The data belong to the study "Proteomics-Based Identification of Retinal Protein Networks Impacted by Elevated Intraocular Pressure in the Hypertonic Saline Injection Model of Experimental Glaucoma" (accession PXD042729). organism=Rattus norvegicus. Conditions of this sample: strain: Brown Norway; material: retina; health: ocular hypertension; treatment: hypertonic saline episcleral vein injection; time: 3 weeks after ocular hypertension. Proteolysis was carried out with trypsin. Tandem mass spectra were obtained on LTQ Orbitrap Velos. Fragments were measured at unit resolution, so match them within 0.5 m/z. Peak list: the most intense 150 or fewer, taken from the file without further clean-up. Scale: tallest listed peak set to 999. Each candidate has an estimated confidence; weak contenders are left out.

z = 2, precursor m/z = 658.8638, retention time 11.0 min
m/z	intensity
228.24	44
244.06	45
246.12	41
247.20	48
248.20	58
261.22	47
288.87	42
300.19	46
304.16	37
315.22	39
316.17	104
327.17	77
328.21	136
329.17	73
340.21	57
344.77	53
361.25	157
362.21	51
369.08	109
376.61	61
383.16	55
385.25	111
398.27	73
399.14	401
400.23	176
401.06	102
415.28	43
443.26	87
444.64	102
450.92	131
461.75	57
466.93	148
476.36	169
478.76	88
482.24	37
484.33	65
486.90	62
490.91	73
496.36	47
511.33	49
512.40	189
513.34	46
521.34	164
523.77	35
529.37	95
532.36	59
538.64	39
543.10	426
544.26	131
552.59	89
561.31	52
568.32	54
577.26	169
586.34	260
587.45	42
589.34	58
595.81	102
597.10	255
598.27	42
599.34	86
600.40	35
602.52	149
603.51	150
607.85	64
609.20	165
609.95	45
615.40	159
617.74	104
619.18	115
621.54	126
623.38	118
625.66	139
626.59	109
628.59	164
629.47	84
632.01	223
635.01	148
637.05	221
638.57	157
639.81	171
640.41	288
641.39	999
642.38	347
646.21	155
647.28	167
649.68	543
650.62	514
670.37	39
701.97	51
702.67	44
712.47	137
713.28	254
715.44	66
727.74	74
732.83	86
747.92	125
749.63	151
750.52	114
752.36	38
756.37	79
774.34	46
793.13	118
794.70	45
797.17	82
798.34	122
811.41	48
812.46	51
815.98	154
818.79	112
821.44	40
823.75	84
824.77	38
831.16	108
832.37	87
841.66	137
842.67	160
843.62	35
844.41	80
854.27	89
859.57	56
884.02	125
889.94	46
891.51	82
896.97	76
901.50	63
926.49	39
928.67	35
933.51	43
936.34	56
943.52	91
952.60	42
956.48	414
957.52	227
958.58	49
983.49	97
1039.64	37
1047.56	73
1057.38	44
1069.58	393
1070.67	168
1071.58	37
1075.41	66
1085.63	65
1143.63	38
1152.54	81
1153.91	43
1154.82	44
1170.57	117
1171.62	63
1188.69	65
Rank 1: LRVSQQEDITK
Confidence in the match: 99%
Modifications: none | Molecular formula: C55H97N17O20 | Calculated monoisotopic mass: 1315.7096 Da | Cleavages seen: 8 of 10 | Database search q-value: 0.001 | Protein match: Inositol monophosphatase 1 (Impa1, P97697) | Protein positions: 146-156 | Species: Rattus norvegicus | Residues the ladder does not order: S4-Q6
Matched peaks: 649.68: p-H2O²⁺; 956.48: b(8); 1069.58: b(9); 957.52: b(8) 13C; 476.36: y(4); 1070.67: b(9) 13C; 361.25: y(3); 602.52: y(10)²⁺; 712.47: b(6); 841.66: b(7); 1170.57: b(10); 369.08: b(3); 1152.54: b(10)-H2O; 1047.56: y(9); 715.44: y(6)-H2O; 1171.62: b(10) 13C; 248.20: y(2); 362.21: y(3) 13C